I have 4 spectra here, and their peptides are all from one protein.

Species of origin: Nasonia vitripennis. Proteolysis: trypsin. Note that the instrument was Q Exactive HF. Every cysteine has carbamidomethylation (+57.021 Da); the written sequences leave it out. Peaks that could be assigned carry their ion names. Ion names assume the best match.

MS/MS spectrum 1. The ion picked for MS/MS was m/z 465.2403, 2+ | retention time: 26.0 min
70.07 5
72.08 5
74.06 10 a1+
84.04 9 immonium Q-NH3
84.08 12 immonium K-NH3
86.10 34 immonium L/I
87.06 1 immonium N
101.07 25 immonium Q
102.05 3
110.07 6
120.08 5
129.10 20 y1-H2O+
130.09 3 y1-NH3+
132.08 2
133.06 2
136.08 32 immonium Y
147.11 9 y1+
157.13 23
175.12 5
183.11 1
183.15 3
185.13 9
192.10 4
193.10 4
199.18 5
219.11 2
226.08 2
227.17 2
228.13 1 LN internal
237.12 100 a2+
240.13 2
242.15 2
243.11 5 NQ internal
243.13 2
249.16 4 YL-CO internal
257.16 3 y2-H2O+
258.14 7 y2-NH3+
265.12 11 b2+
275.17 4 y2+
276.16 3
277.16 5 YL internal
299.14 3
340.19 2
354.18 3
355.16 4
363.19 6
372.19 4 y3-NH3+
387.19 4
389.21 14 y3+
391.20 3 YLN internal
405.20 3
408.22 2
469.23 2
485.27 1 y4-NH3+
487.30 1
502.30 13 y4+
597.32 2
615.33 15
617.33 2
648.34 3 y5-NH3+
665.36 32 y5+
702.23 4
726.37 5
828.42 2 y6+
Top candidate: TYYLNQK, probability 99%

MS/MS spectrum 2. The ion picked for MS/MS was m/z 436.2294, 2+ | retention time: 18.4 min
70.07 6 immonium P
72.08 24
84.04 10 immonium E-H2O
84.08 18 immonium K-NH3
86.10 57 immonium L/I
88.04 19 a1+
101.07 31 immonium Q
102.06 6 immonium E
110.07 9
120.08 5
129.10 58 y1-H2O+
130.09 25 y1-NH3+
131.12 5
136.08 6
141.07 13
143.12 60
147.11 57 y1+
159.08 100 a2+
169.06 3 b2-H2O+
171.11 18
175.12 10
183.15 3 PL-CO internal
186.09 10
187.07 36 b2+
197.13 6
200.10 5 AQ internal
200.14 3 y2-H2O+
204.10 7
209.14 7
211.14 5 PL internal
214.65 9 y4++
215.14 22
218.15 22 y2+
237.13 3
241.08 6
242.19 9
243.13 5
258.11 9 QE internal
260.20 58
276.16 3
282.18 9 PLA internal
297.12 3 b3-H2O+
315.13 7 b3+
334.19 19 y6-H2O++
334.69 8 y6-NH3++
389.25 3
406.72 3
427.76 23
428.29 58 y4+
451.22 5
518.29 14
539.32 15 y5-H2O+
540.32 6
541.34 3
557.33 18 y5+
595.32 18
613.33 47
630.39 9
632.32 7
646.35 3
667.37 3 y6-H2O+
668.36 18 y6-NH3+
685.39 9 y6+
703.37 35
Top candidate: DAQEPLAK, probability 99%

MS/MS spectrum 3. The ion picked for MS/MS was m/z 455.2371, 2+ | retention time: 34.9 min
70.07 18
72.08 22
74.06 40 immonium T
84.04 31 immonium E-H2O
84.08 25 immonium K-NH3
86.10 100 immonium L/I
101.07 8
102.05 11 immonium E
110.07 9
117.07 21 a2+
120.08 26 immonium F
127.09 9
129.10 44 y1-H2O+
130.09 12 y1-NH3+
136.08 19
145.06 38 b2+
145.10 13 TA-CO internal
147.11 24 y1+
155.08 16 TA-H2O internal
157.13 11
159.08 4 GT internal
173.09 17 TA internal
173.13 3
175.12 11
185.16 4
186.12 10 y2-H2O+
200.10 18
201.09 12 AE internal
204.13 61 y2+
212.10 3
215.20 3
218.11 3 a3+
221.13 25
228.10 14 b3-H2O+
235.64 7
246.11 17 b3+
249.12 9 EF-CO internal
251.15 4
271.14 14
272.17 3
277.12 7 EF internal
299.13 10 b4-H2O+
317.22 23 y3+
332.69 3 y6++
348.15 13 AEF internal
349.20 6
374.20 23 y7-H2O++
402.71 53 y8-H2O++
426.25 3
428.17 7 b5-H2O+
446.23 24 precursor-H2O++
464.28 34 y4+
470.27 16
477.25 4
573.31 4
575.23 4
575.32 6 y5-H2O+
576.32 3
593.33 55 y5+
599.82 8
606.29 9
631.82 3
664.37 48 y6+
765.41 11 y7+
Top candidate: SGTAEFLGK, probability 99%

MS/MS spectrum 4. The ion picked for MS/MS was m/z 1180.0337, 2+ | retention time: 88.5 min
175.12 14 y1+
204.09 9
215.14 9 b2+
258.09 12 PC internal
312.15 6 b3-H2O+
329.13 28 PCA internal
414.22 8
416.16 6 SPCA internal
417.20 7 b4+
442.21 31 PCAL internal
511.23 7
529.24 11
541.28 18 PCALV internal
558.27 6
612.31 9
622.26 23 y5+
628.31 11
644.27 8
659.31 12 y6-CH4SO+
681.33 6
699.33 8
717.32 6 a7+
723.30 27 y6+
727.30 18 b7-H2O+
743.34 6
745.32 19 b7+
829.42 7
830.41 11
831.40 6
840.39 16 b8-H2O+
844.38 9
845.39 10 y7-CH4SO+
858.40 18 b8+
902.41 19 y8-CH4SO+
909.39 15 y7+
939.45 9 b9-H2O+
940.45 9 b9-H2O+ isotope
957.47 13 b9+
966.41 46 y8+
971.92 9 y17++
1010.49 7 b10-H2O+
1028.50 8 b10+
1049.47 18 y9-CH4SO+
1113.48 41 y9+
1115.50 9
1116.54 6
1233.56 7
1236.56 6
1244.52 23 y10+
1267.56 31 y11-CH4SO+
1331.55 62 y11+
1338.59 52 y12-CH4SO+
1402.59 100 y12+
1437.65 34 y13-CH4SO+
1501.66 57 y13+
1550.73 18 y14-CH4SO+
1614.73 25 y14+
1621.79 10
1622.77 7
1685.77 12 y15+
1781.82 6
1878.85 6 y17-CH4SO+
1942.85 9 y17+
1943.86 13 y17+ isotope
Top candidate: LTDSPCALVASMFGWTGNM[Oxidation]ER, probability 99%

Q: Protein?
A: Heat shock protein 83 (100114164, A0A7M7G1R4).

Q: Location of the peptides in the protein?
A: SGTAEFLGK (170-178), DAQEPLAK (370-377), LTDSPCALVASMFGWTGNMER (641-661), TYYLNQK (677-683).

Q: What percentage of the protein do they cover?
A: That is 45 of 790 residues, so 6%.